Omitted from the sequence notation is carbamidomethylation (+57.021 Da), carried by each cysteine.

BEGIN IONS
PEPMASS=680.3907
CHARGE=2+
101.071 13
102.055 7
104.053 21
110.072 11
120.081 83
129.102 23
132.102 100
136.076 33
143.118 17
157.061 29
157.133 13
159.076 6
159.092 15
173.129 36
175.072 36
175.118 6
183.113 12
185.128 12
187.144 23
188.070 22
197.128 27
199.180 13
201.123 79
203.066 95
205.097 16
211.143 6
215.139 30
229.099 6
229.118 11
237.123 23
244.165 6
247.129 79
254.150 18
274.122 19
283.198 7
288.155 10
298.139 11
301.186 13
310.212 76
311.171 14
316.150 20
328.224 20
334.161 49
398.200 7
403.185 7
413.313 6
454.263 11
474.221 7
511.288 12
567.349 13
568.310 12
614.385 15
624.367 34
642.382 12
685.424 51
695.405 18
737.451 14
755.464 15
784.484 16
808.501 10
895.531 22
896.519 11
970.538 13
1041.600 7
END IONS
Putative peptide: LTLLGSGLASISDI
Confidence: 99%
Modifications: none
Elemental formula: C60H106N14O21
Monoisotopic mass: 1358.7657 Da
Bond coverage: 7 of 13
Source protein: VWFA domain-containing protein (NEMVEDRAFT_v1g242423, A7S2L7)
Organism: Nematostella vectensis
Neutral mass: 1358.767 Da
Specificity: one end was not made by the enzyme
Order not shown by the fragments: L1-T2, L4-G7, A9-I11
Ions assigned:
- y1 +I, 132.102
- y2 +D, 247.129
- y3 +S, 334.161
- b2 +LT, 215.139
- b3 +L, 328.224
- b7, 642.382
- b8 +L, 755.464
- y2-H2O, 229.118
- y3-H2O, 316.150
- b2-H2O, 197.128
- b3-H2O, 310.212
- b6-H2O, 567.349
- b7-H2O, 624.367
- b8-H2O, 737.451
- b9-H2O, 808.501
- b10-H2O, 895.531
- a2, 187.144
- a7, 614.385
- int. SIS, 288.155
- int. SISD, 403.185

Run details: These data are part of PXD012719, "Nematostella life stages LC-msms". The origin of the sample is Nematostella vectensis. For digestion, trypsin was used. Instrument | Q Exactive. Note that fragments of known charge are reported as if singly charged.